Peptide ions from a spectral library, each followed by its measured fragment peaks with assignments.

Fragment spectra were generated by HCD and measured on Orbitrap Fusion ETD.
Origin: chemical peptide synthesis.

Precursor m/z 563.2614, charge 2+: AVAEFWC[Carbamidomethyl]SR
106.155 : 25, 110.071 : 66,
120.081 : 60 = imm F, 129.102 : 84,
130.086 : 15, 136.076 : 34,
143.118 : 719 = a_2, 147.113 : 31,
155.082 : 15, 159.092 : 44 = imm W,
171.113 : 514 = b_2, 173.092 : 94 = internal AE-CO,
175.120 : 56 = y_1, 197.129 : 21,
199.181 : 31, 201.087 : 198 = internal AE,
231.098 : 15, 241.083 : 14,
242.150 : 188 = b_3, 259.091 : 39,
262.151 : 68 = y_2, 266.161 : 33,
300.154 : 27 = internal VAE, 304.634 : 16 = y_4 2+,
328.150 : 18, 334.155 : 21 = internal FW,
343.197 : 44 = a_4, 348.155 : 55 = internal AEF,
371.191 : 73 = b_4, 378.168 : 107 = y_5 2+,
384.207 : 15, 405.153 : 24 = y_3-NH3,
419.191 : 20, 422.182 : 209 = y_3,
433.740 : 13, 434.240 : 18,
450.284 : 24, 469.202 : 22 = y_7-H2O 2+,
473.244 : 14, 478.207 : 15 = y_7 2+,
481.272 : 21, 485.776 : 17,
490.268 : 17 = a_5, 498.304 : 21,
499.774 : 58, 518.261 : 15 = b_5,
532.734 : 20, 553.785 : 96,
554.777 : 32, 555.310 : 15,
581.326 : 46, 591.236 : 15 = y_4-NH3,
608.261 : 459 = y_4, 755.329 : 619 = y_5,
767.400 : 62, 833.490 : 23,
843.335 : 31, 861.483 : 104,
866.326 : 28, 884.372 : 338 = y_6,
937.403 : 22 = y_7-H2O, 938.386 : 25 = y_7-NH3,
955.409 : 1000 = y_7, 998.542 : 49
Estimated confidence: 99%

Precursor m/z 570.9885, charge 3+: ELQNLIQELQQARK
101.071 : 232 = imm Q, 102.055 : 41 = a_1,
129.066 : 53, 147.113 : 44 = y_1,
169.097 : 48, 197.129 : 521,
200.139 : 77 = internal NL-CO, 215.139 : 501 = a_2,
225.123 : 261 = b_2-H2O, 226.082 : 56,
228.134 : 101 = internal NL, 242.150 : 145 = internal LQ,
243.108 : 106 = internal QN, 243.134 : 72 = b_2,
258.108 : 59 = internal QE, 303.213 : 54 = y_2,
339.167 : 72, 341.217 : 71 = internal NLI,
353.182 : 332 = b_3-H2O, 356.193 : 73 = internal LQN,
371.193 : 85 = b_3, 372.231 : 79 = y_6 2+,
374.253 : 61 = y_3, 407.228 : 66,
422.203 : 83, 424.258 : 46,
427.743 : 42 = y_7-H2O 2+, 436.752 : 94 = y_7 2+,
439.227 : 49, 450.201 : 54,
452.252 : 44, 467.225 : 185 = b_4-H2O,
468.217 : 49, 478.602 : 55,
484.276 : 272 = internal LIQE, 491.776 : 132 = y_8-H2O 2+,
492.269 : 313 = y_8-NH3 2+, 500.780 : 500 = y_8 2+,
502.310 : 162 = y_4, 539.803 : 49,
557.322 : 1000 = y_9 2+, 562.317 : 64,
580.308 : 169 = b_5-H2O, 598.318 : 60 = b_5,
613.864 : 479 = y_10 2+, 618.859 : 61,
630.369 : 201 = y_5, 662.372 : 197 = y_11-NH3 2+,
670.886 : 986 = y_11 2+, 676.373 : 90,
676.866 : 44, 709.362 : 41,
717.890 : 192, 725.909 : 176 = y_12-H2O 2+,
726.403 : 706, 734.915 : 556 = y_12 2+,
740.399 : 128, 743.452 : 209 = y_6,
791.457 : 44 = y_13 2+, 872.494 : 258 = y_7,
972.579 : 41, 983.540 : 46,
1000.553 : 306 = y_8, 1113.634 : 102 = y_9
Estimated confidence: 99%

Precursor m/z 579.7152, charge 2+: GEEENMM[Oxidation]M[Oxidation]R
102.055 : 173 = imm E, 141.066 : 276,
159.076 : 647 = a_2, 175.119 : 152 = y_1,
187.071 : 1000 = b_2, 213.087 : 50,
231.097 : 74 = internal EE-CO, 241.082 : 200 = internal EE-H2O,
258.155 : 64 = y_2-CH4SO, 259.092 : 201 = internal EE,
298.104 : 81 = b_3-H2O, 300.618 : 44 = y_4 2+,
316.113 : 245 = b_3, 322.154 : 273 = y_2,
355.124 : 140 = internal EEN-H2O, 357.641 : 95 = y_5 2+,
373.135 : 39 = internal EEN, 381.155 : 38,
405.193 : 234 = y_3-CH4SO, 410.169 : 47,
427.147 : 55 = b_4-H2O, 436.673 : 40,
437.166 : 104, 445.157 : 65 = b_4,
445.677 : 107, 446.173 : 42,
460.156 : 33, 468.673 : 90,
469.189 : 605 = y_3, 472.234 : 35,
477.676 : 75 = y_7-H2O 2+, 478.171 : 34 = y_7-NH3 2+,
486.165 : 35, 486.681 : 49 = y_7 2+,
524.164 : 52, 530.200 : 43,
536.231 : 229 = y_4-CH4SO, 539.201 : 48,
542.177 : 63 = b_5-NH3, 553.192 : 34,
561.701 : 43, 562.193 : 47,
570.706 : 40 = prec-H2O 2+, 571.206 : 43 = prec-NH3 2+,
586.276 : 71, 600.230 : 414 = y_4,
610.210 : 39, 650.274 : 420 = y_5-CH4SO,
673.217 : 40 = b_6-NH3, 697.238 : 50,
714.272 : 642 = y_5, 761.309 : 43,
762.291 : 39, 779.318 : 347 = y_6-CH4SO,
825.299 : 42 = y_6-H2O, 826.299 : 50,
843.315 : 438 = y_6, 844.331 : 185 = y_6 isotope,
854.280 : 46, 890.347 : 68,
891.340 : 41, 908.359 : 294 = y_7-CH4SO,
954.351 : 99 = y_7-H2O, 972.357 : 375 = y_7
Estimated confidence: 95%

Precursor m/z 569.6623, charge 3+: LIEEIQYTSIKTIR
101.071 : 33 = imm Q, 120.081 : 49,
129.102 : 48, 131.118 : 44,
136.076 : 190 = imm Y, 147.113 : 29,
175.119 : 66 = y_1, 199.180 : 1000 = a_2,
215.139 : 69 = internal TI, 225.123 : 39 = internal IE-H2O,
227.175 : 256 = b_2, 231.098 : 51 = internal EE-CO,
234.145 : 37, 241.082 : 48 = internal EE-H2O,
242.150 : 171 = internal IQ, 243.132 : 87 = internal IE,
249.160 : 171, 259.092 : 258 = internal EE,
277.155 : 52, 288.204 : 31 = y_2,
326.171 : 42, 353.182 : 31 = internal EIQ-H2O,
354.164 : 67 = internal IEE-H2O, 356.217 : 46 = b_3,
371.193 : 53 = internal EIQ, 372.177 : 102 = internal IEE,
389.252 : 97 = y_3, 409.760 : 36 = y_7 2+,
482.221 : 46, 485.264 : 41 = b_4,
491.290 : 129 = y_8 2+, 500.237 : 56 = internal EEIQ,
517.348 : 120 = y_4, 546.314 : 127 = y_9-H2O 2+,
546.809 : 203 = y_9-NH3 2+, 555.320 : 217 = y_9 2+,
611.861 : 305 = y_10 2+, 616.295 : 28,
630.429 : 59 = y_5, 651.812 : 46,
663.297 : 35, 667.378 : 98 = y_11-H2O 2+,
676.381 : 212 = y_11 2+, 700.397 : 38,
707.326 : 37, 716.332 : 109,
717.461 : 182 = y_6, 722.895 : 38,
723.389 : 54, 731.898 : 338 = y_12-H2O 2+,
740.904 : 809 = y_12 2+, 772.868 : 34,
787.907 : 32, 788.424 : 45,
797.447 : 148 = y_13 2+, 817.353 : 30,
818.510 : 326 = y_7, 830.512 : 36,
866.436 : 26, 930.436 : 32,
981.573 : 427 = y_8, 1092.603 : 35 = y_9-NH3,
1109.632 : 203 = y_9, 1222.716 : 44 = y_10
Estimated confidence: 99%

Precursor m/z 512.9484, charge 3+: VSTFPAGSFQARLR
120.081 : 73 = imm F, 129.102 : 55,
130.065 : 14, 130.086 : 14,
136.075 : 17, 141.102 : 24,
147.113 : 26, 159.113 : 54 = a_2,
169.097 : 29 = b_2-H2O, 175.119 : 42 = y_1,
178.211 : 19, 187.107 : 45 = b_2,
201.123 : 14, 203.118 : 24,
221.129 : 50 = internal TF-CO, 225.098 : 19,
231.113 : 26 = internal TF-H2O, 249.123 : 12 = internal TF,
252.134 : 33, 270.145 : 101 = b_3-H2O,
338.183 : 20, 368.209 : 136,
389.217 : 15, 417.224 : 23,
444.909 : 17, 445.245 : 19,
447.247 : 28, 467.764 : 40 = y_8 2+,
503.282 : 73 = y_9 2+, 506.923 : 16,
507.253 : 17, 535.322 : 16,
542.803 : 24 = y_10-H2O 2+, 543.296 : 64 = y_10-NH3 2+,
551.810 : 1000 = y_10 2+, 563.265 : 16,
580.280 : 21, 588.795 : 15,
616.832 : 18 = y_11-NH3 2+, 625.344 : 191,
648.409 : 23, 653.845 : 17,
675.867 : 258 = y_12 2+, 701.372 : 48,
710.380 : 37 = y_13-H2O 2+, 719.383 : 260 = y_13 2+,
724.377 : 19, 893.478 : 15,
917.486 : 19 = y_8-NH3, 1142.553 : 19
Estimated confidence: 99%